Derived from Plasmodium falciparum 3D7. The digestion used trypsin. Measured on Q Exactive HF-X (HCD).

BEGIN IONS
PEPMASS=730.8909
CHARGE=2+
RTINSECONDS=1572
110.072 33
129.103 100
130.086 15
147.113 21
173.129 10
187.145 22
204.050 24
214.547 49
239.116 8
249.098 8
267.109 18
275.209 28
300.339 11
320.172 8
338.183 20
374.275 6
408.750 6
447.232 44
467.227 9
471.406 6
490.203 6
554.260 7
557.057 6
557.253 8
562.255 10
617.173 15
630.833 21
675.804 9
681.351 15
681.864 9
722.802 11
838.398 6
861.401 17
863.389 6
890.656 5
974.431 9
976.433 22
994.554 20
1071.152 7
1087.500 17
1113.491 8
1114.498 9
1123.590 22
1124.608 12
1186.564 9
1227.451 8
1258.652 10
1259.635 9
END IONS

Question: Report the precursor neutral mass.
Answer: 1459.767 Da, which is the difference m/z − 1.00728 multiplied by 2.

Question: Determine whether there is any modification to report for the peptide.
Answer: Negative.

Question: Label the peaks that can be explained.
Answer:
m/z 147.113: y(1)
m/z 275.209: y(2)
m/z 374.275: y(3)
m/z 994.554: y(8)
m/z 1123.590: y(9)
m/z 630.833: y(10)++
m/z 681.351: y(11)++
m/z 338.183: b(3)
m/z 467.227: b(4)
m/z 554.260: b(5)
m/z 974.431: b(8)
m/z 1087.500: b(9)
m/z 1186.564: b(10)
m/z 129.103: y(1)-H2O
m/z 130.086: y(1)-NH3
m/z 320.172: b(3)-H2O
m/z 173.129: a(2)
m/z 110.072: immonium H

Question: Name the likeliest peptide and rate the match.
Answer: VTHESYQELVKK
Confidence: 0.99